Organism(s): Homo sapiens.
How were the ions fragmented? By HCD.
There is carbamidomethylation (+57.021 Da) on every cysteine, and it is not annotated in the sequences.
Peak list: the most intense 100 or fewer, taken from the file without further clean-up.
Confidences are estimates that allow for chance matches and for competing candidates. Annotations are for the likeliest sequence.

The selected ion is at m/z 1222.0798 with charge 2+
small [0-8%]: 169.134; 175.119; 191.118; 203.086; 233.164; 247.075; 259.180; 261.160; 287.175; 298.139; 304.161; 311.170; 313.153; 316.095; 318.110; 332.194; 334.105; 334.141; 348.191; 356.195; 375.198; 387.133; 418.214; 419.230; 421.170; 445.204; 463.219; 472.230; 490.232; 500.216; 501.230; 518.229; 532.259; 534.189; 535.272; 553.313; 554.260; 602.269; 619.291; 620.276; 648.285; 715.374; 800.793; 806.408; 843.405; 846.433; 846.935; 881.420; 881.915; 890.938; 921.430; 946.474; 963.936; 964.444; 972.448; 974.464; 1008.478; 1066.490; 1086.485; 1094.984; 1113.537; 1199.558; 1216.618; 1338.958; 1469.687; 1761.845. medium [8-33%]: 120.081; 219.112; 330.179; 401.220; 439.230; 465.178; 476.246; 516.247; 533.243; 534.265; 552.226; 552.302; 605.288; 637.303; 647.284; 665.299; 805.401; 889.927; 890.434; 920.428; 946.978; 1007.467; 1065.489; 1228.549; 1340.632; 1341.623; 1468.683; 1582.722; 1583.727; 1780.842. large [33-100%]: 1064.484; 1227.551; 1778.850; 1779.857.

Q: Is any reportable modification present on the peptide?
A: No, there is none to report.

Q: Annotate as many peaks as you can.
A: 175.119 [y1 +R] | 304.161 [y2 +E] | 375.198 [y3 +A] | 476.246 [y4 +T] | 605.288 [y5 +E] | 805.401 [y7 +SL] | 920.428 [y8 +D] | 1007.467 [y9 +S] | 1064.484 [y10 +G] | 1227.551 [y11 +Y] | 1340.632 [y12 +L] | 1468.683 [y13 +Q] | 1582.722 [y14 +N] | 1778.850 [y16 +PV] | 889.927 [y16^2] | 946.474 [y17^2 +L] | 219.112 [b2 +FA] | 465.178 [b4 +MD] | 665.299 [b6 +SL] | 1216.618 [b11] | 1761.845 [y16-NH3] | 881.420 [y16-NH3^2] | 647.284 [b6-H2O] | 843.405 [b8-H2O] | 1086.485 [b10-NH3] | 191.118 [a2] | 637.303 [a6] | 203.086 [int AM] | 247.075 [int MD] | 311.170 [int PVN] | 316.095 [int MDS-H2O] | 318.110 [int AMD] | 334.105 [int MDS] | 356.195 [int NQL] | 439.230 [int PVNQ] | 715.374 [int PVNQLY] | 120.081 [F immonium] | 648.285 [b6-H2O+i] | 806.408 [y7+i] | 881.915 [y16-NH3^2+i] | 890.434 [y16^2+i] | 890.938 [y16^2+2i] | 921.430 [y8+i] | 946.978 [y17^2+i] | 1008.478 [y9+i] | 1065.489 [y10+i] | 1066.490 [y10+2i] | 1228.549 [y11+i] | 1469.687 [y13+i] | 1583.727 [y14+i] | 1779.857 [y16+i]

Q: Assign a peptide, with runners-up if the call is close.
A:
1. FAMDSLPVNQLYGSDSLETAER (prob. 99%)